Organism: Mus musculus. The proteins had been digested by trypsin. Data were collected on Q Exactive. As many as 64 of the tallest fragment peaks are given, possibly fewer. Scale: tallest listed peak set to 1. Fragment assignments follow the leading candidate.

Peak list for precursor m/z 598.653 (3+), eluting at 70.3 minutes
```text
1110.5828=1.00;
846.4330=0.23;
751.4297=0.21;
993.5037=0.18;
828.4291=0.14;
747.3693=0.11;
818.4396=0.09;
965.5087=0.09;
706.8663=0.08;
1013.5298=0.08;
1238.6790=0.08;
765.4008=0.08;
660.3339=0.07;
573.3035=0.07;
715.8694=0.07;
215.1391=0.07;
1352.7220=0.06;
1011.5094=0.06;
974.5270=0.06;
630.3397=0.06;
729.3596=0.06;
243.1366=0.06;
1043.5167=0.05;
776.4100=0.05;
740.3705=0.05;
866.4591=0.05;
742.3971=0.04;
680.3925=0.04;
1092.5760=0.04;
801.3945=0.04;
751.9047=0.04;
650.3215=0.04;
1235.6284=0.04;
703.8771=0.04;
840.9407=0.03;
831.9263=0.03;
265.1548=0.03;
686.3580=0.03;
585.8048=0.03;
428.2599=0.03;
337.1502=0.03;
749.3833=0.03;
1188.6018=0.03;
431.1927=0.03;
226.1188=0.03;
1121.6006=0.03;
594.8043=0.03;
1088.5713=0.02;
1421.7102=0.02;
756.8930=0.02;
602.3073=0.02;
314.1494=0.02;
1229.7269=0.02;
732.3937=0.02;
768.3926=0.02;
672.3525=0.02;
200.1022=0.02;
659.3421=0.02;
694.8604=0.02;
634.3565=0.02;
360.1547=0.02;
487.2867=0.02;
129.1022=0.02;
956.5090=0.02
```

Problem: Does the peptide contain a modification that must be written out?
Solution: No, nothing to report.

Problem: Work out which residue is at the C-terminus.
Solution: Valine (V)

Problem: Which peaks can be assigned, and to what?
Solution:
- 200.10: internal AQ
- 215.14: a2
- 243.14: b2
- 265.15: y2
- 360.15: internal PFD
- 431.19: internal PFDA
- 660.33: internal PFDAKT
- 672.35: b12^2
- 680.39: y6
- 706.87: b13-H2O^2
- 715.87: b13^2
- 751.43: y7
- 756.89: b14-NH3^2
- 765.40: b14^2
- 776.41: y14^2
- 831.93: y15-H2O^2
- 840.94: y15^2
- 866.46: y8
- 1013.53: y9
- 1043.52: b9
- 1092.58: y10-H2O
- 1110.58: y10
- 1238.68: y11
- 1352.72: y12

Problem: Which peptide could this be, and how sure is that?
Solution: IEAQNKPFDAKTSVFV, 0.99

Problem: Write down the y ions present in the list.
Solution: y2, y6, y7, y8, y9, y10, y11, y12, y14 and y15.